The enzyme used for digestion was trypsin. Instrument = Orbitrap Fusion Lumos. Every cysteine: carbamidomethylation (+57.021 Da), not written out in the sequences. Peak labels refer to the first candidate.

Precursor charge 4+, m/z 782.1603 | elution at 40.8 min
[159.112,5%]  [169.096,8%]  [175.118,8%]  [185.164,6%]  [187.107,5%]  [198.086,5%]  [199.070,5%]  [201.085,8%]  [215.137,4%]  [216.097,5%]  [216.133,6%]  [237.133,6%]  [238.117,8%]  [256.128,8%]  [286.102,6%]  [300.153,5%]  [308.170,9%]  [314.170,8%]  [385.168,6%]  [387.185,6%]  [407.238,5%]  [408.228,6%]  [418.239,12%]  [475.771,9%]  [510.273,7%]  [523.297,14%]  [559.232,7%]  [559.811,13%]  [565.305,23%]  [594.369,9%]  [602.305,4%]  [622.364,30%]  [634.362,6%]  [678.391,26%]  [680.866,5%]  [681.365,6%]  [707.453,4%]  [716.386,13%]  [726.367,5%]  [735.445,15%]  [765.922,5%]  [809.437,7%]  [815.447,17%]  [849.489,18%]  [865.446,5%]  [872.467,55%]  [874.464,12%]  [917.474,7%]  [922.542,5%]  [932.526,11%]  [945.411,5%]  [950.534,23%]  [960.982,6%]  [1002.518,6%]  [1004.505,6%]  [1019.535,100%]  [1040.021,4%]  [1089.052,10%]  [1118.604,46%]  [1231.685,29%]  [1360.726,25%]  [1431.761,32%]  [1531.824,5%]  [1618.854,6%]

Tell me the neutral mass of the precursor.
3124.612 Da, obtained as 4 × (m/z − 1.00728).

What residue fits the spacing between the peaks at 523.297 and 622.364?
A gap of 99.067 fits valine (V), residue mass 99.068.

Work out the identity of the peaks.
175.118 = y1, 418.239 = y4, 565.305 = y5, 678.391 = y6, 815.447 = y7, 408.228 = y7^2+, 872.467 = y8, 1019.535 = y9, 510.273 = y9^2+, 1118.604 = y10, 1231.685 = y11, 1360.726 = y12, 680.866 = y12^2+, 1431.761 = y13, 716.386 = y13^2+, 765.922 = y14^2+, 809.437 = y15^2+, 917.474 = y17^2+, 960.982 = y18^2+, 1040.021 = y20^2+, 216.133 = b2, 523.297 = b5, 622.364 = b6, 735.445 = b7, 849.489 = b8, 950.534 = b9, 475.771 = b9^2+, 559.811 = b11^2+, 1004.505 = b20^2+, 1002.518 = y9-NH3, 865.446 = y16-NH3^2+, 256.128 = b3-NH3, 932.526 = b9-H2O, 681.365 = b14-H2O^2+, 594.369 = a6, 707.453 = a7, 922.542 = a9, 159.112 = int. SV-CO, 169.096 = int. PA, 187.107 = int. SV, 198.086 = int. NT-H2O, 201.085 = int. AE, 216.097 = int. NT, 237.133 = int. HV, 300.153 = int. VAE, 308.170 = int. GIH, 314.170 = int. AEL, 387.185 = int. ESVA, 407.238 = int. GIHV, 559.232 = int. PASSSE

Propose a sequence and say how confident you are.
SKGIHVINTPASSSESVAELVFGHLFSGVR
ID confidence: confident

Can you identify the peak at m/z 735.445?
m/z 735.445 is b7: the first 7 residues (SKGIHVI), charge 1+.

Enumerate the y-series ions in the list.
y1, y4, y5, y6, y7, y8, y9, y10, y11, y12, y13, y14, y15, y17, y18 and y20.

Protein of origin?
D-isomer specific 2-hydroxyacid dehydrogenase, NAD-binding (Fjoh_2461, A5FH27), residues 85 to 114.